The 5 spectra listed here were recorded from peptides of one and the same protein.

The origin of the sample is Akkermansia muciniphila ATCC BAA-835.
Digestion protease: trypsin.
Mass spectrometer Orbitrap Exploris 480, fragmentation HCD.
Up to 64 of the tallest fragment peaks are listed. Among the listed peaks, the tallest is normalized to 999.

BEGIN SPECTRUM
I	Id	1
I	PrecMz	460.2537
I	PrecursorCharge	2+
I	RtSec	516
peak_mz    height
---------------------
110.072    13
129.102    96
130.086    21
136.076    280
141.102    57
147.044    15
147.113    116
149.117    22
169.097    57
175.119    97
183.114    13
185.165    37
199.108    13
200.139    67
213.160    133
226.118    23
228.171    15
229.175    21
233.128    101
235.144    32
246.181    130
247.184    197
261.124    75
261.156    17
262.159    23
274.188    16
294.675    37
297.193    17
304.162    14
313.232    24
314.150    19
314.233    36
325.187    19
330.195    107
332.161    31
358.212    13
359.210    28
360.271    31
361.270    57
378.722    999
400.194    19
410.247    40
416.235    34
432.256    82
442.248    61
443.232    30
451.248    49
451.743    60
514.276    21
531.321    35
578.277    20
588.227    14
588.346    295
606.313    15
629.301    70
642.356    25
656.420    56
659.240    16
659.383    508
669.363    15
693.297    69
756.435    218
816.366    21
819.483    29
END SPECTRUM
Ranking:
1) YPAGVKER	confident, 99%
Labelled peaks:
175.12	y1
304.16	y2
432.26	y3
531.32	y4
588.35	y5
294.68	y5++
659.38	y6
330.20	y6++
756.44	y7
378.72	y7++
261.12	b2
332.16	b3
642.36	y6-NH3
314.15	b3-H2O
233.13	a2
451.25	precursor-H2O++
451.74	precursor-NH3++
141.10	internal PA-CO
169.10	internal PA
226.12	internal PAG
228.17	internal VK
325.19	internal PAGV
136.08	Imm-Y

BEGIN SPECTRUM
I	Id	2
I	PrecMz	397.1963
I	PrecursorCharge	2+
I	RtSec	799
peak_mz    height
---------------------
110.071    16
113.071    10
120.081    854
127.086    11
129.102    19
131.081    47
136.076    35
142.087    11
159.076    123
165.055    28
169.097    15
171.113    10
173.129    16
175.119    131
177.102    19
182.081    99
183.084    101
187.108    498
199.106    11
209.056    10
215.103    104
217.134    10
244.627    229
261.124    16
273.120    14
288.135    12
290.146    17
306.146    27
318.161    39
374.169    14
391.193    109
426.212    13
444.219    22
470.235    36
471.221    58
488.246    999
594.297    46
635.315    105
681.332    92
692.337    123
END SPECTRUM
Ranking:
1) TGFPTDR	confident, 99%
Labelled peaks:
175.12	y1
290.15	y2
391.19	y3
488.25	y4
244.63	y4++
635.32	y5
318.16	y5++
692.34	y6
159.08	b2
306.15	b3
273.12	y2-NH3
374.17	y3-NH3
470.24	y4-H2O
471.22	y4-NH3
288.14	b3-H2O
131.08	a2
171.11	internal PT-CO
199.11	internal PT
120.08	Imm-F

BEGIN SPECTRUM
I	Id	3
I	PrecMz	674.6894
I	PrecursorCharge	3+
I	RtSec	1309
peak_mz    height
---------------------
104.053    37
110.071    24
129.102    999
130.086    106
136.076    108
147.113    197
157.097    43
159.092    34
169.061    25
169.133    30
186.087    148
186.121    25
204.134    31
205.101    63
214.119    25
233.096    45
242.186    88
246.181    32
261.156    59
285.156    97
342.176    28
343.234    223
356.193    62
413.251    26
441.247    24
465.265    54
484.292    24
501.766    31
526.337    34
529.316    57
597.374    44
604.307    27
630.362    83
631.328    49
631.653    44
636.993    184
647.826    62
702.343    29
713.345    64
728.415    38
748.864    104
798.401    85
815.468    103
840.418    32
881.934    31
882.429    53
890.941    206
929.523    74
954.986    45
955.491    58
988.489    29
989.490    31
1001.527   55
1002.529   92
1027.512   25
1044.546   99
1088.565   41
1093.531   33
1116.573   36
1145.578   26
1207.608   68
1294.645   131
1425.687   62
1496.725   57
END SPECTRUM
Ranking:
1) IKGQVAMSYDNGKTWPVK	confident, 99%
Labelled peaks:
147.11	y1
246.18	y2
343.23	y3
529.32	y4
630.36	y5
929.52	y8
465.27	y8++
1044.55	y9
1207.61	y10
604.31	y10++
1294.65	y11
647.83	y11++
1425.69	y12
713.35	y12++
1496.73	y13
748.86	y13++
798.40	y14++
890.94	y16++
954.99	y17++
636.99	y17+++
242.19	b2
526.34	b5
597.37	b6
728.42	b7
1093.53	b10
840.42	b15++
129.10	y1-H2O
130.09	y1-NH3
1027.51	y9-NH3
881.93	y16-H2O++
882.43	y16-NH3++
356.19	b7-NH3++
186.09	internal GQ
285.16	internal GQV
413.25	internal KGQV
104.05	Imm-M
136.08	Imm-Y
159.09	Imm-W
955.49	y17++ 13C

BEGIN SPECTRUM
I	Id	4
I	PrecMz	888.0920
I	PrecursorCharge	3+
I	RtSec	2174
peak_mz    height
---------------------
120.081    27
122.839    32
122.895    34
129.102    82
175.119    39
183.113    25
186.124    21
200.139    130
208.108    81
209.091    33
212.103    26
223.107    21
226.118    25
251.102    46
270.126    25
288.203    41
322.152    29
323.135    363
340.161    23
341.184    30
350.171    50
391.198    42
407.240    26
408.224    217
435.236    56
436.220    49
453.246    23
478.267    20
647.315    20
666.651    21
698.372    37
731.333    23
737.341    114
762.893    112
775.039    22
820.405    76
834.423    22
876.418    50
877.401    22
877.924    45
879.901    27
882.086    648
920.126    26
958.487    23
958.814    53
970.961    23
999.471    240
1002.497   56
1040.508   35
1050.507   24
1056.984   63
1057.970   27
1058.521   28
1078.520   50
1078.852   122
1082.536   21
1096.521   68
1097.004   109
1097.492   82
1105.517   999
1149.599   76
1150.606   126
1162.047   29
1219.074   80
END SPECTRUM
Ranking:
1) QPNIPDGWDDEKCIRNFMIQSR	confident, 99%
Labelled peaks:
175.12	y1
698.37	y11++
762.89	y12++
820.41	y13++
877.92	y14++
970.96	y15++
999.47	y16++
1056.98	y17++
1105.52	y18++
1162.05	y19++
775.04	y19+++
1219.07	y20++
226.12	b2
340.16	b3
453.25	b4
1097.00	y18-NH3++
208.11	b2-H2O
209.09	b2-NH3
322.15	b3-H2O
323.14	b3-NH3
435.24	b4-H2O
436.22	b4-NH3
647.32	b6-H2O
882.09	precursor-H2O+++
212.10	internal PN
120.08	Imm-F

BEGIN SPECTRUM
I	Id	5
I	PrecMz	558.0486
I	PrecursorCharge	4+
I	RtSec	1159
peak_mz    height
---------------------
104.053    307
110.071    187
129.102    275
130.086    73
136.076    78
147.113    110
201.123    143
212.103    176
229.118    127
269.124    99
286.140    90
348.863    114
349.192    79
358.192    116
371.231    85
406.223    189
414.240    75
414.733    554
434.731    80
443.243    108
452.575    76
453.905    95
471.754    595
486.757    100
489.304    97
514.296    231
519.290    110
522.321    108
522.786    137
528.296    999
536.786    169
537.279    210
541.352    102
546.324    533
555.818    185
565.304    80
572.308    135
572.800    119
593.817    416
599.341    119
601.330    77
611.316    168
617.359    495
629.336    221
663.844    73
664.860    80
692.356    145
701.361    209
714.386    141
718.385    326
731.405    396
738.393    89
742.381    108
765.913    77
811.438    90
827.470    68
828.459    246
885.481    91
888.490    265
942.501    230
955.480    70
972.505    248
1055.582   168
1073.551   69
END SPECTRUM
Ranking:
1) TTKRPSGVDIMASGPNAGTQLK	confident, 99%
Labelled peaks:
147.11	y1
489.30	y4
546.32	y5
617.36	y6
731.41	y7
828.46	y8
414.73	y8++
885.48	y9
443.24	y9++
972.51	y10
486.76	y10++
827.47	b8
414.24	b8++
942.50	b9
471.75	b9++
1055.58	b10
528.30	b10++
593.82	b11++
629.34	b12++
701.36	b14++
129.10	y1-H2O
130.09	y1-NH3
371.23	y3-NH3
811.44	y8-NH3
406.22	y8-NH3++
434.73	y9-NH3++
955.48	y10-NH3
742.38	y15-H2O++
519.29	b10-H2O++
663.84	b13-H2O++
692.36	b14-H2O++
201.12	internal DI-CO
212.10	internal PN
229.12	internal DI
269.12	internal GPN
104.05	Imm-M

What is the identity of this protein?
exo-alpha-sialidase (Amuc_0625, B2UPI5).

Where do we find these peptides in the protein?
TGFPTDR (43-49), YPAGVKER (143-150), QPNIPDGWDDEKCIRNFMIQSR (151-172), TTKRPSGVDIMASGPNAGTQLK (187-208), IKGQVAMSYDNGKTWPVK (339-356).

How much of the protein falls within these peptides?
They cover 77 of 419 residues (18%).